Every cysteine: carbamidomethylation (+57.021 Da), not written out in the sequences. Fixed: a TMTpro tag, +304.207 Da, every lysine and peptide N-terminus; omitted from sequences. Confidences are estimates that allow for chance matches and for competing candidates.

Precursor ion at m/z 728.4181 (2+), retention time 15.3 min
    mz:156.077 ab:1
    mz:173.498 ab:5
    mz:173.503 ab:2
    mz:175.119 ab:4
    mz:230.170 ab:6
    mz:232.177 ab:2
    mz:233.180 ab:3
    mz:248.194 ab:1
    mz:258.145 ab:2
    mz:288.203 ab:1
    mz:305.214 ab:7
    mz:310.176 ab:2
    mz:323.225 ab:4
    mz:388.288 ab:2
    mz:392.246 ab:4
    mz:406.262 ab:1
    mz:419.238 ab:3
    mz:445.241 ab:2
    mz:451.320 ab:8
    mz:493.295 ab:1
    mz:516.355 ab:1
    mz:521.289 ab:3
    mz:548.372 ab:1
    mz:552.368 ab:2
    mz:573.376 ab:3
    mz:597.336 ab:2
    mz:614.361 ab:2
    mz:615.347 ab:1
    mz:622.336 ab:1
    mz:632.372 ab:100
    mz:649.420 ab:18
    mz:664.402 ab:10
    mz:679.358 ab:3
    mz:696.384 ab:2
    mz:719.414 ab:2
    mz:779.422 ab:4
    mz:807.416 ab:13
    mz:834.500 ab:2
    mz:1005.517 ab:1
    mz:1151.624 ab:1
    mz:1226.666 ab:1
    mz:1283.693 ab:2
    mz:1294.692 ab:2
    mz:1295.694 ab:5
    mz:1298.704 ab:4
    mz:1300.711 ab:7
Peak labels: y1 at 451.32, y2 at 552.37, y3 at 649.42, y5 at 834.50, b1 at 392.25, b2 at 521.29, b3 at 622.34, b4 at 679.36, b5 at 807.42, b7 at 1005.52, a2 at 493.30, a5 at 779.42, precursor-H2O++ at 719.41, cleaved tag at 305.21
Call: SETGQPTK
Assignment confidence: 99%
PTMs: only the fixed ones
Chemical formula: C50[13C]14H108N12[15N]4O21
Intensity explained: 27%
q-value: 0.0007
Precursor neutral mass: 1454.822 Da

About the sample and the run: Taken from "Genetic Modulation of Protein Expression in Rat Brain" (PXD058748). organism=Rattus norvegicus. The sample: material: whole brain. enzyme=trypsin. Measured on Orbitrap Fusion (HCD).